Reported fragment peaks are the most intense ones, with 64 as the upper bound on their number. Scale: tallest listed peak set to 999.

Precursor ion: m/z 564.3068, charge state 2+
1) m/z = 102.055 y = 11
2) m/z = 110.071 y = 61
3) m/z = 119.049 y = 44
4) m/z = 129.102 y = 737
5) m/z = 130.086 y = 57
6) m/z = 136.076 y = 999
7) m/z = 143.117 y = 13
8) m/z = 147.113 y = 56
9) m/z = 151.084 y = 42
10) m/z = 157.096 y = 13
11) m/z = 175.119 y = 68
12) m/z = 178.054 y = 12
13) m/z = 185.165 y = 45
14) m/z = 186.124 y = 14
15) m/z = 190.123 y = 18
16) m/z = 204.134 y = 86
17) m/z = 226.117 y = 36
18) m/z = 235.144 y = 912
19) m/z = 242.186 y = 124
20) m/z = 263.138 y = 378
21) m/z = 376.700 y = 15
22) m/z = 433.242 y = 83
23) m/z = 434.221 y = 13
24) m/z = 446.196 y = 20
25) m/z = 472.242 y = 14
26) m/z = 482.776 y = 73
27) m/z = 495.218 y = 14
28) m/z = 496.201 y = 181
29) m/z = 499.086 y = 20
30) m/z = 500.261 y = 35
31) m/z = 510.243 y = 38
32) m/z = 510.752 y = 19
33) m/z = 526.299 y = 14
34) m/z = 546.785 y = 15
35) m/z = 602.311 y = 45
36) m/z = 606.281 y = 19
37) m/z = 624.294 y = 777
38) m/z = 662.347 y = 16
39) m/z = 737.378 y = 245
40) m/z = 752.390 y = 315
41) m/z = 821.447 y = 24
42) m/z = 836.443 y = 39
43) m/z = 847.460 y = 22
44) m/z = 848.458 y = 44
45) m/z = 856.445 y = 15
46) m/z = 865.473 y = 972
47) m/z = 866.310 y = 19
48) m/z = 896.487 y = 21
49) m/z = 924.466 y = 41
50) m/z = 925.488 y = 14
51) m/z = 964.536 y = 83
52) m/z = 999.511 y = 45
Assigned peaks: none
Interpretation: none found
Neutral mass: 1126.599 Da

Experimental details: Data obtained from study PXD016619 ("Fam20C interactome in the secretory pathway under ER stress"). In terms of species, the sample is from Homo sapiens. The sample: strain: HepG2; material: cells; genotype: FLAG-tagged Fam20C overexpression; extract: anti-FLAG immunoprecipitation, in-gel digest. Enzyme: trypsin. Instrument: Q Exactive (fragmentation by HCD).